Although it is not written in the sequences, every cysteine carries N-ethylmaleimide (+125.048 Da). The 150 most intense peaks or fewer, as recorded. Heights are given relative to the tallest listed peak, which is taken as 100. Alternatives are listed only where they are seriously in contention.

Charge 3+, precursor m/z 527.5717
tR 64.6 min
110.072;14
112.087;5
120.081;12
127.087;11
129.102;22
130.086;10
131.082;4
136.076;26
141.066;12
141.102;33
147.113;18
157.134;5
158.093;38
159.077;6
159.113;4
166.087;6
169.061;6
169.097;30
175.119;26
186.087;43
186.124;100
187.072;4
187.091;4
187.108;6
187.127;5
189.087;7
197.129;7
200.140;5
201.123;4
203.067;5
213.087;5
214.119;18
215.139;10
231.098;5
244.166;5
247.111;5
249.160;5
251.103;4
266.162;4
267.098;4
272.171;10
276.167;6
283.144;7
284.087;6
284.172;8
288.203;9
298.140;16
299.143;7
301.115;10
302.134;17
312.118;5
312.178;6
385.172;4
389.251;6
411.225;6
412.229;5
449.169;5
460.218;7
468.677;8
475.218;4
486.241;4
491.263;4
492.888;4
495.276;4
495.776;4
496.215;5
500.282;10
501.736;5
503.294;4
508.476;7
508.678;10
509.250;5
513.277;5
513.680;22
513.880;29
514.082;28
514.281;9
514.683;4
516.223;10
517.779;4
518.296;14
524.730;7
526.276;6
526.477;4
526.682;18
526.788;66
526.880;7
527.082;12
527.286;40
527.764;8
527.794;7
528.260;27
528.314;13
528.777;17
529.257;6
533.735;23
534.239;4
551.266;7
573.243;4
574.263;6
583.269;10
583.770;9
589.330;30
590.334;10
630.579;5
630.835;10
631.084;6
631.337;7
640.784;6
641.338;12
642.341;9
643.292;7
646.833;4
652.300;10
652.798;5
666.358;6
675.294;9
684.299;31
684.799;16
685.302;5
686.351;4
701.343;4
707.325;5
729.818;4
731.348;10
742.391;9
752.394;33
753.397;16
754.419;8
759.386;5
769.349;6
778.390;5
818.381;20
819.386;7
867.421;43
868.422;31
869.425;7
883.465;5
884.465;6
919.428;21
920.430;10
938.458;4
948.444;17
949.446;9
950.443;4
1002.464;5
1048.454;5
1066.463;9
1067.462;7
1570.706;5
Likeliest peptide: NVSDVM(ox)TSW(diox)TQHK (very likely, 90%)
Modifications: oxidation on M6 and dioxidation on W9 | Molecular formula: C65H101N19O25S | Explained intensity: 28% | Cleavages seen: 10 of 12 | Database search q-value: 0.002 | Measured neutral mass: 1579.693 Da | Order not fixed by the main ion series: N1-V2, T10-Q11
Identified fragments:
147.11 → y1
284.17 → y2
513.28 → y4
731.35 → y5
818.38 → y6
919.43 → y7
460.22 → y7++
1066.46 → y8
533.74 → y8++
583.27 → y9++
640.78 → y10++
684.30 → y11++
214.12 → b2
129.10 → y1-H2O
130.09 → y1-NH3
266.16 → y2-H2O
1002.46 → y8-CH4SO
1048.45 → y8-H2O
501.74 → y8-CH4SO++
524.73 → y8-H2O++
551.27 → y9-CH4SO++
574.26 → y9-H2O++
652.30 → y11-CH4SO++
675.29 → y11-H2O++
283.14 → b3-H2O
186.12 → a2
302.13 → int. VSD
449.17 → int. SDVM(ox)
110.07 → imm H
534.24 → y8++ iso1
583.77 → y9++ iso1
652.80 → y11-CH4SO++ iso1
684.80 → y11++ iso1
685.30 → y11++ iso2
819.39 → y6 iso1
920.43 → y7 iso1
1067.46 → y8 iso1

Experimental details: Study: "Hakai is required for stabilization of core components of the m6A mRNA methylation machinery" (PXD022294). Sample origin: Drosophila melanogaster. The sample: strain: S2R+; material: cells; genotype: control knockdown (lacZ dsRNA). The sample was digested using trypsin. MS/MS on Q Exactive Plus, fragmentation by HCD.